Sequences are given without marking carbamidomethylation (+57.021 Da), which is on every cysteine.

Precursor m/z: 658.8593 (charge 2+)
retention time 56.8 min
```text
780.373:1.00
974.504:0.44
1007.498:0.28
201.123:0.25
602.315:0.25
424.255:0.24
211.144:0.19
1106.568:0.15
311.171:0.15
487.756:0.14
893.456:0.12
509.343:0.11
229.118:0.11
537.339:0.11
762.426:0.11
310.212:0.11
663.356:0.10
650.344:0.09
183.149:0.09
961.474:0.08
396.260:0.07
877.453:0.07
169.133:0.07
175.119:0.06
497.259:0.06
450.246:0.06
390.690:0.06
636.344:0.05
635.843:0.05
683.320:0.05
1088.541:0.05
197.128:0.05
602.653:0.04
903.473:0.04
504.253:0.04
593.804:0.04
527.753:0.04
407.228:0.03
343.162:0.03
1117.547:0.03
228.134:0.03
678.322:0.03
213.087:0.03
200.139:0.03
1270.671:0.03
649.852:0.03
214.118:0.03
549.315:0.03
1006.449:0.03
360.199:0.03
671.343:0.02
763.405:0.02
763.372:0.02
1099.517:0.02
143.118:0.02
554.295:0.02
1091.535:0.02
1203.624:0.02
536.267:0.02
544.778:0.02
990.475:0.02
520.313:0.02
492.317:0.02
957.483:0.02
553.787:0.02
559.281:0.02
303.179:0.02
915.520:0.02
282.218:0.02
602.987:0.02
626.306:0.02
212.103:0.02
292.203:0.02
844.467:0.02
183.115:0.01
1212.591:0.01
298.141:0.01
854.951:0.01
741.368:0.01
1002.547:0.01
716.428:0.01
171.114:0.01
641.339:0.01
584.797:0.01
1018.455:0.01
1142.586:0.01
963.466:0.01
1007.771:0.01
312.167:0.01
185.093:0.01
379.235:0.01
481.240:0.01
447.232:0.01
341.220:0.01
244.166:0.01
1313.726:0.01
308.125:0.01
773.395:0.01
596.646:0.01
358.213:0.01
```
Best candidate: LPVNLPGEHGQR - 99%
Elemental formula: C57H93N19O17 | Calculated mass: 1315.6997 Da | Bonds covered: 11 of 11 | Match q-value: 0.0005 | Precursor neutral mass: 1315.704 Da | Peptide ends: one end was not made by the enzyme
Peak annotations:
- 169.133: int PV-CO
- 175.119: y1
- 183.149: a2
- 197.128: int PV
- 200.139: int NL-CO
- 211.144: b2
- 214.118: int VN
- 228.134: int NL
- 282.218: a3
- 292.203: b3-H2O
- 303.179: y2
- 310.212: b3
- 311.171: int PVN
- 360.199: y3
- 390.690: y7 2+
- 396.260: a4
- 407.228: b4-NH3
- 424.255: b4
- 447.232: y8 2+
- 497.259: y4
- 504.253: y9 2+
- 509.343: a5
- 520.313: b5-NH3
- 537.339: b5
- 544.778: y10-H2O 2+
- 553.787: y10 2+
- 593.804: y11-NH3 2+
- 602.315: y11 2+
- 626.306: y5
- 649.852: prec-H2O 2+
- 650.344: prec-NH3 2+
- 683.320: y6
- 780.373: y7
- 893.456: y8
- 990.475: y9-NH3
- 1007.498: y9
- 1106.568: y10
- 1142.586: b11
- 1203.624: y11

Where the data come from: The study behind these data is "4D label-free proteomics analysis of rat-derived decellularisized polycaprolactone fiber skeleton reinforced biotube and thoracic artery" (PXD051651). The sample was sourced from Rattus norvegicus. Protease for the digest: trypsin. MS2 spectra: HCD, acquired on Orbitrap Fusion.